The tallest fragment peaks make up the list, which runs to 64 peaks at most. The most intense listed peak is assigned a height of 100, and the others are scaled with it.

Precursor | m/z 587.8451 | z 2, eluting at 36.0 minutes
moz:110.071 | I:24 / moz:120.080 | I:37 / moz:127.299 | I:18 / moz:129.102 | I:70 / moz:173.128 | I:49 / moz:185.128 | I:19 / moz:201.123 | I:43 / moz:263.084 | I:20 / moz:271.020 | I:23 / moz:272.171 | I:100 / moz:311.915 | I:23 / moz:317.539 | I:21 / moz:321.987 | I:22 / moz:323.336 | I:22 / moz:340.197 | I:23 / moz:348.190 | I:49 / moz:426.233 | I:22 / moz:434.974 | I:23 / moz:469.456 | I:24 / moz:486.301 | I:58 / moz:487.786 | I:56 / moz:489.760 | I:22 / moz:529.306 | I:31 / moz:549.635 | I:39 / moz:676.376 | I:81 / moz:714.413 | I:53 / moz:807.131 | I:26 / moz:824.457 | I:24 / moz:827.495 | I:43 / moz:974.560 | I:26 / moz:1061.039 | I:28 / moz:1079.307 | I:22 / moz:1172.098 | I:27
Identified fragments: y(4)+ 486.301 | y(6)+ 714.413 | y(7)+ 827.495 | y(8)+ 974.560 | y(8)++ 487.786 | b(2)+ 201.123 | b(3)+ 348.190 | y(1)-H2O+ 129.102 | a(2)+ 173.128 | int. PNK 340.197 | imm F 120.080
Peptide call: SLFIIDPNKK
Posterior probability: 0.90
Not ruled out: none found
Mods: none
Monoisotopic mass: 1173.6758 Da
Precursor error: -0.1 ppm
Share of listed intensity explained: 44%
Backbone bonds with an ion: 4 of 9
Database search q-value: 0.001
Neutral mass: 1173.676 Da
Residues whose order the peaks leave open: S1-L2, I5-D6, P7-K10

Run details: Digestion enzyme: trypsin. Fragmentation by HCD; spectra measured on Orbitrap Fusion Lumos.